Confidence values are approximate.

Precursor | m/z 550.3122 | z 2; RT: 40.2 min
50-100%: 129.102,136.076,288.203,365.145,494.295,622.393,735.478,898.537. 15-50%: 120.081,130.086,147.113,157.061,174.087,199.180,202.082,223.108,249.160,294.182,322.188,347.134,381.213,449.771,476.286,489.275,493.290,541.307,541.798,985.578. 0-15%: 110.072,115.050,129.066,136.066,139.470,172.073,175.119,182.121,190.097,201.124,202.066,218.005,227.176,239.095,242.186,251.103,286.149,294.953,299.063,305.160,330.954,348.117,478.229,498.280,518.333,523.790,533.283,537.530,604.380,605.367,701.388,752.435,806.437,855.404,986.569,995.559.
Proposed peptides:
1. NSYIKLSFK (confident, 99%)
Monoisotopic mass: 1098.6073 Da; Bond coverage: 8 of 8; Protein match: Vacuolar protein-sorting-associated protein 36 (VPS36, Q86VN1); Protein positions: 103-111; Protein's organism: Homo sapiens; Order taken from the database: none
Identified fragments:
y_6: 735.48
Imm-Y: 136.08
y_5: 622.39
y_7: 898.54
b_3: 365.15
y_1-H2O: 129.10
y_4: 494.30
precursor-NH3^2: 541.80
y_8^2: 493.29
a_2: 174.09
y_1: 147.11
y_3: 381.21
b_2: 202.08
y_7^2: 449.77
Imm-F: 120.08
y_8: 985.58
y_1-NH3: 130.09
y_2: 294.18
precursor-H2O^2: 541.31
b_3-H2O: 347.13
y_4-H2O: 476.29
internal-SY-CO: 223.11
internal-SY: 251.10
y_5-H2O: 604.38
y_5-NH3: 605.37
internal-IK: 242.19
b_7: 806.44
internal-YIKL: 518.33
b_3-NH3: 348.12
b_4: 478.23
internal-LS: 201.12

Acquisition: Organism of origin: Homo sapiens. The proteins were cleaved with trypsin. Spectra were acquired by HCD fragmentation.